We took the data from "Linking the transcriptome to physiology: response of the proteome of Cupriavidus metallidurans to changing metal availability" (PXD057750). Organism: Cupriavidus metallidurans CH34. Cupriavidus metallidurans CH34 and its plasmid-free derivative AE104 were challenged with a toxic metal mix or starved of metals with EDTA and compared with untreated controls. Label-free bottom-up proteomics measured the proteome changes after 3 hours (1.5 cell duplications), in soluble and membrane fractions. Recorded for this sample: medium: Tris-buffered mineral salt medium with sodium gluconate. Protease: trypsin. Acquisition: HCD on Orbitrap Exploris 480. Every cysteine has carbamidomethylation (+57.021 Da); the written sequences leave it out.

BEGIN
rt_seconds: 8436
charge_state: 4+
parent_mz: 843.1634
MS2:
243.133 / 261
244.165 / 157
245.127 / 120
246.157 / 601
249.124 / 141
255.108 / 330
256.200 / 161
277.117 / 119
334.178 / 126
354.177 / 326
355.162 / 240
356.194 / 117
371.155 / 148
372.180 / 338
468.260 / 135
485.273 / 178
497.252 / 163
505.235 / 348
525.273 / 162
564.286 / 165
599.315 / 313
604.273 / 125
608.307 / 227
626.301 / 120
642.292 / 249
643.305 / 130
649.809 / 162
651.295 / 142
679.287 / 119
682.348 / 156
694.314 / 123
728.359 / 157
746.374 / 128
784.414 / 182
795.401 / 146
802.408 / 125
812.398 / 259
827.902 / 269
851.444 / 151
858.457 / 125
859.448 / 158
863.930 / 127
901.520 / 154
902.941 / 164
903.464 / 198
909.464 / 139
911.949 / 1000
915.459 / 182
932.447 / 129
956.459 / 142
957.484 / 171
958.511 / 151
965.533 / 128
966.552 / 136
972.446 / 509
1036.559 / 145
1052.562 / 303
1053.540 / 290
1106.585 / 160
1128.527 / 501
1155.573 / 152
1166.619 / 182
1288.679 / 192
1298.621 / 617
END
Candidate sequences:
* NASVINFLDGCAATLPAGEGIGLGVCGLHGSDAR: fairly high, 90%
Modified residues: only the fixed ones | Mass error: +0.1 ppm | Bonds covered: 12 of 33 | Taxon: Cupriavidus metallidurans | Stretches of unproven order: N1-I5, L8-L15, P16-A17, G18-I21, G22-L23, G24-V25, G27-L28, G30-D32, A33-R34
Assigned peaks: a3 245.127, y2 246.157, b3-H2O 255.108, b4-H2O 354.177, b4-NH3 355.162, b5 485.273, y5 505.235, b6 599.315, y19^3 608.307, y6 642.292, y13^2 649.809, b7-H2O 728.359, b7 746.374, y8 812.398, y17^2 827.902, y19-H2O^2 902.941, y19^2 911.949, b9-NH3 957.484, y9 972.446, y11 1128.527, y13 1298.621